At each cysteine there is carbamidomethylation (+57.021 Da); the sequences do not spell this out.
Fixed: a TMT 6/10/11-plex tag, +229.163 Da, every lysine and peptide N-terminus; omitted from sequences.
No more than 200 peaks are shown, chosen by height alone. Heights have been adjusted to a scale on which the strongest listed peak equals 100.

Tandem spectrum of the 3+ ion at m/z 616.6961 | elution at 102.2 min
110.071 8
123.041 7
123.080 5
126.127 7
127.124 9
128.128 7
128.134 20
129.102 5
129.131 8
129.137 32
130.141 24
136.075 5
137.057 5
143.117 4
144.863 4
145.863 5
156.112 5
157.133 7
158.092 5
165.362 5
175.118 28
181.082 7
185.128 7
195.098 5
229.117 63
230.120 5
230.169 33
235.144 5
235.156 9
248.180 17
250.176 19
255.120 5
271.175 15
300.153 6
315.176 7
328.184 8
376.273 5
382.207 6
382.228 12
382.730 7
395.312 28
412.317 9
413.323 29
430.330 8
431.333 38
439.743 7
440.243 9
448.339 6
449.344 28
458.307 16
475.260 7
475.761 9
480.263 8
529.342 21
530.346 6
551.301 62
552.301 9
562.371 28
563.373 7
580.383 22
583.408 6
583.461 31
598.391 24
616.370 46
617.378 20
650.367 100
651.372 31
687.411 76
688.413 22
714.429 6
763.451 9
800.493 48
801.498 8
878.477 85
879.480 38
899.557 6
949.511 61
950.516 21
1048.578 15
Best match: YSAVLDAVIASAGLLR, 0.99
Modifications: only the fixed ones
Chemical formula: C81[13C]4H143N20[15N]O24
Theoretical neutral mass: 1847.0719 Da
Mass error: -3.0 ppm
Explained intensity: 64%
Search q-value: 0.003
Protein match: 28S rRNA (cytosine-C(5))-methyltransferase (Nsun5, Q8K4F6)
Residues: 46-61
Species: Mus musculus
Neutral mass: 1847.066 Da
Peak labels: reporter ion at 126.127, reporter ion at 127.124, reporter ion at 128.128, reporter ion at 128.134, reporter ion at 129.131, reporter ion at 129.137, reporter ion at 130.141, Imm-Y at 136.075, internal-IA-28 at 157.133, y1-17 at 158.092, y1 at 175.118, internal-IA at 185.128, internal-LD at 229.117, internal-LD 13C at 230.120, whole tag at 230.169, y2-17 at 271.175, internal-LDA at 300.153, internal-VLD at 328.184, y4 at 458.307, b2 at 480.263, y5 at 529.342, y5 13C at 530.346, b3 at 551.301, b3 13C at 552.301, b4 at 650.367, b4 13C at 651.372, y7 at 687.411, y7 13C at 688.413, b5 at 763.451, y8 at 800.493, y8 13C at 801.498, b6 at 878.477, b6 13C at 879.480, y9 at 899.557, b7 at 949.511, b7 13C at 950.516, b8 at 1048.578

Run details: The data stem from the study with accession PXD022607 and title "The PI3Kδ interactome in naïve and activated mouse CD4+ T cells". Material from Mus musculus was analysed. Recorded for this sample: material: CD4+ T cell blasts; extract: streptavidin affinity purification; mixed: p110δ-AviTag vs control pull-down, unstimulated vs TCR-stimulated. Digest: trypsin. Instrument: Q Exactive Plus, HCD.